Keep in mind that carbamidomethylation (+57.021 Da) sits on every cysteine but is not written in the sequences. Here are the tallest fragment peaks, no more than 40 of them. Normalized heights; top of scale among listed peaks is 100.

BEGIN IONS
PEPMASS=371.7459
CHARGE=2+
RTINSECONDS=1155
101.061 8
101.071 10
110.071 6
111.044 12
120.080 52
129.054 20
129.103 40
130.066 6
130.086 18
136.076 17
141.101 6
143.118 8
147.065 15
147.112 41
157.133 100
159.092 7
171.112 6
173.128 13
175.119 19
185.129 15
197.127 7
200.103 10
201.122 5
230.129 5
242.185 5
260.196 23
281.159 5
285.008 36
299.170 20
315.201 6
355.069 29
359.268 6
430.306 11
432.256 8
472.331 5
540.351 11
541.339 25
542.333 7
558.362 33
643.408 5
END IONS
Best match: AIQAVLK
ID confidence: 99%
Close rivals: none
Mods: none
Formula: C34H63N9O9
Precursor error: +3.2 ppm
Share of listed intensity explained: 51%
Backbone bonds with an ion: 5 of 6
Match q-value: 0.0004
Residues whose order the peaks leave open: A1-I2
Annotation: 147.112: y1, 260.196: y2, 359.268: y3, 430.306: y4, 558.362: y5, 185.129: b2, 129.103: y1-H2O, 130.086: y1-NH3, 242.185: y2-H2O, 541.339: y5-NH3, 157.133: a2, 299.170: int. QAV, 101.071: imm(Q)

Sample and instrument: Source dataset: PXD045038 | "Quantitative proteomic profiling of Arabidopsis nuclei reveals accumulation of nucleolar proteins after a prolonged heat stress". The biological source of the sample is Arabidopsis thaliana. The sample: strain: Col-0; material: seedling nuclei; time: 15-day-old seedlings; medium: MS medium with 1% sucrose; extract: nuclear protein extract. Digestion enzyme: trypsin. Run on Q Exactive Plus.